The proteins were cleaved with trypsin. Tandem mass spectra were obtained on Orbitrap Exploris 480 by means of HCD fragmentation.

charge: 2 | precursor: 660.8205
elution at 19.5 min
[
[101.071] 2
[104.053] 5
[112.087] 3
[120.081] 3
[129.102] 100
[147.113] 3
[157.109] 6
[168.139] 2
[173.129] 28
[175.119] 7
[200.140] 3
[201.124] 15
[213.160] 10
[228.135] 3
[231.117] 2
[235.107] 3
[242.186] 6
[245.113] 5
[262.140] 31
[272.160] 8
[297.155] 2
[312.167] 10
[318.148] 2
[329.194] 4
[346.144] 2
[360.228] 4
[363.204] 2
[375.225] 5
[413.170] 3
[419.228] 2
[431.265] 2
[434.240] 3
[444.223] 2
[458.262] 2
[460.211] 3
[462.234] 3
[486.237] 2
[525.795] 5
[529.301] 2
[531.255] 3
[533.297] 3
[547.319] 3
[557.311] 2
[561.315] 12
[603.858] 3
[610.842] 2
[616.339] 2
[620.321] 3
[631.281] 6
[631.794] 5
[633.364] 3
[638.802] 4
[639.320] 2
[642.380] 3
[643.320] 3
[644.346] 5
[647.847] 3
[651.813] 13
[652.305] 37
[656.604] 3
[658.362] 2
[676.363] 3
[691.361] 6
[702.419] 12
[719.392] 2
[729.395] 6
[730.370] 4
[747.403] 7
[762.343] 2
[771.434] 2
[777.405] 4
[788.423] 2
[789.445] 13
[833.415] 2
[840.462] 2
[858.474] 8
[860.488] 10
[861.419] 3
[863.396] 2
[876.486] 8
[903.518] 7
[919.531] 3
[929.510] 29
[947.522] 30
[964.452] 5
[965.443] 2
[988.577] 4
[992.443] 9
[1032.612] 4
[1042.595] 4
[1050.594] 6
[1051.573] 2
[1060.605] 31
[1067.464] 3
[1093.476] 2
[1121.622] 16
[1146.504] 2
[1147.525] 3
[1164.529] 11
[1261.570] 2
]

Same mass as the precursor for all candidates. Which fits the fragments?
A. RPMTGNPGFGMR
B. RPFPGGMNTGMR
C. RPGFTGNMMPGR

Final answer: C, RPGFTGNMMPGR.

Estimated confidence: 0.99
What each peak is:
104.053	immonium M
112.087	immonium R-17
120.081	immonium F
157.109	y(1)-18
175.119	y(1)
312.167	y(3)-17
329.194	y(3)
651.813	prec-18^2
652.305	prec-17^2
730.370	b(7)
762.343	y(7)
833.415	a(8)
861.419	b(8)
863.396	y(8)
964.452	a(9)
992.443	b(9)
1067.464	y(10)
1146.504	b(11)
1147.525	y(11)-17
1164.529	y(11)